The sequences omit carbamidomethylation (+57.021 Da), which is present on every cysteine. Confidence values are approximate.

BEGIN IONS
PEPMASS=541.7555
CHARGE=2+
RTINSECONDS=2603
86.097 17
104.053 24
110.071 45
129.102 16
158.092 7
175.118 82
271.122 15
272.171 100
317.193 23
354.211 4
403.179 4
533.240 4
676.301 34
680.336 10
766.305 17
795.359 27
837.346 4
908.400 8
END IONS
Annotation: 175.118 y(1)+; 317.193 y(3)+; 680.336 y(6)+; 795.359 y(7)+; 403.179 b(3)+; 766.305 b(6)+; 837.346 b(7)+; 908.400 b(8)+; 158.092 y(1)-NH3+; 271.122 b(2)-NH3+; 533.240 precursor-NH3++; 104.053 immonium M
Possible peptides:
1) MRDYAEAAR 99%
Chemical formula: C44H71N15O15S
Theoretical neutral mass: 1081.4975 Da
Share of listed intensity explained: 51%
Cleavages seen: 5 of 8
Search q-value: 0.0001
Source protein: Acyl-CoA synthetase (PP_2213, Q88KS6)
Location: 14-22
Stretches of unproven order: M1-R2, Y4-E6

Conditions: This sample is of Pseudomonas putida KT2440 origin. Sample conditions: strain: PaW85 (KT2440 isogenic); material: whole cells; genotype: rluA deletion; medium: M9 glucose + casamino acids; time: mid-log phase. The proteins were cleaved with trypsin. Acquisition was done on LTQ Orbitrap XL.